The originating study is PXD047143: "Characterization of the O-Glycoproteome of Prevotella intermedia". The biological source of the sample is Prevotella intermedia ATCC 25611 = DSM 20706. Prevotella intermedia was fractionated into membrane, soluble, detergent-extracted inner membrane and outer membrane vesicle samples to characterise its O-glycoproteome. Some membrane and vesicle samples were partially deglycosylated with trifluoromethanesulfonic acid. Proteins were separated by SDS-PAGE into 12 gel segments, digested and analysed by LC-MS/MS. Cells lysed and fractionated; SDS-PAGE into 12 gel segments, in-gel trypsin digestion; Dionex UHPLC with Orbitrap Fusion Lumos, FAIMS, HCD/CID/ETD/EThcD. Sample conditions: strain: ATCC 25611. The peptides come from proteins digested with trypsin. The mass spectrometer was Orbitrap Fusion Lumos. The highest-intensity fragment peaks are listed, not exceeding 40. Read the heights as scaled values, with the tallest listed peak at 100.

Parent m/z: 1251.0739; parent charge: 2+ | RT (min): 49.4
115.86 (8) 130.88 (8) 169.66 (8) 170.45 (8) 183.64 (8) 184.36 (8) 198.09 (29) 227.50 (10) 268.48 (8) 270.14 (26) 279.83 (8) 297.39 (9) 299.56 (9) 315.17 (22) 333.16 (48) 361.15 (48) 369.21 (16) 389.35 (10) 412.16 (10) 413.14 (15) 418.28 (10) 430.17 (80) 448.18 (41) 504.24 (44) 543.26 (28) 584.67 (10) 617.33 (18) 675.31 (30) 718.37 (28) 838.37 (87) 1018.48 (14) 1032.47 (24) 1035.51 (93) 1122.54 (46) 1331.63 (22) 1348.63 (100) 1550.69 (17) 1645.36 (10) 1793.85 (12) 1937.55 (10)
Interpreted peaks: 198.09 (b_2); 315.17 (y_3-H2O); 333.16 (a_3); 361.15 (b_3); 430.17 (b_4-H2O); 448.18 (b_4); 504.24 (y_5); 543.26 (b_5-H2O); 617.33 (y_6); 675.31 (b_6); 718.37 (y_7); 838.37 (b_7); 1018.48 (y_10-NH3); 1035.51 (y_10); 1122.54 (y_11); 1348.63 (y_13); 1550.69 (y_15)
Best hit: (+26.02)-NGYSLNYLSDPESPGYTLGNEGK
Confidence: 90%
Modifications: an acetaldehyde adduct on the N-terminus; Mass error: -2.5 ppm; Backbone bonds with an ion: 12 of 22; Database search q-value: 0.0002; Precursor neutral mass: 2500.133 Da; Residues the ladder does not order: N1-G2, L5-N6, S9-D10, P11-E12, P14-Y16, G19-K23